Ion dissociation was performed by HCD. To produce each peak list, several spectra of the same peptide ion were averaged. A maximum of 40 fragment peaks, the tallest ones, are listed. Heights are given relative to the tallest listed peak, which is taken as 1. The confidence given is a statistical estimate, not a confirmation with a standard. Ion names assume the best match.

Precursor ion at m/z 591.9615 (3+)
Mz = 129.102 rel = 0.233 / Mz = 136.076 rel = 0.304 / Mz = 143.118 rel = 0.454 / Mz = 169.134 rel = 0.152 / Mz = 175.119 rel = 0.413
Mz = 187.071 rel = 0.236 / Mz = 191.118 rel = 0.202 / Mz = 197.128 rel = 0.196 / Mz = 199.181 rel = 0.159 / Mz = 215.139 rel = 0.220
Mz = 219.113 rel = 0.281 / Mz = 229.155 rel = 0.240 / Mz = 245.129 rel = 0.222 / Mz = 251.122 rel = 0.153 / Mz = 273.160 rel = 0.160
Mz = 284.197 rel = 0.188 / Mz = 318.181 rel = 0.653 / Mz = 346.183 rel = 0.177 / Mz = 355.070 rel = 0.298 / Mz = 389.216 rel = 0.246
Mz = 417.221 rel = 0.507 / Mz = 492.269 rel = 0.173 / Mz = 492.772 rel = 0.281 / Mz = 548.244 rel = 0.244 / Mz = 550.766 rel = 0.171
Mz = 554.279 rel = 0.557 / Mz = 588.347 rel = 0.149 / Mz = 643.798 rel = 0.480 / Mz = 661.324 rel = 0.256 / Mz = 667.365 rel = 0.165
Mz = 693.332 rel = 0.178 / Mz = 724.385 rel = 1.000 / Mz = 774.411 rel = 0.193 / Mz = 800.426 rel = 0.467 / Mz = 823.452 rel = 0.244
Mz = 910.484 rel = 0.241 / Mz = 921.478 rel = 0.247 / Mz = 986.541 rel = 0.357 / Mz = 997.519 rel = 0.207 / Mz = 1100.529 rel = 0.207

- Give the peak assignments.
  175.119 is y1 | 318.181 is int FAV | 417.221 is y4 | 554.279 is y5 | 643.798 is y12^2+ | 667.365 is y6 | 724.385 is y7 | 823.452 is y8 | 910.484 is y9 | 997.519 is y10

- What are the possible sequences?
  1. LFAVGEC(cam)SSVGLHGANR | probable, 95%

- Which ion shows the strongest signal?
  Ion: y7. m/z: 724.385. Corresponds to the last 7 residues (GLHGANR), charge 1+.

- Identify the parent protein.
  Fumarate reductase flavoprotein subunit (frdA, P00363), residues 375 to 391.

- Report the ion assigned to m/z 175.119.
  Peak at m/z 175.119, assigned y1: the last residue (R), charge 1+.

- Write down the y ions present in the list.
  y1, y4, y5, y6, y7, y8, y9, y10 and y12.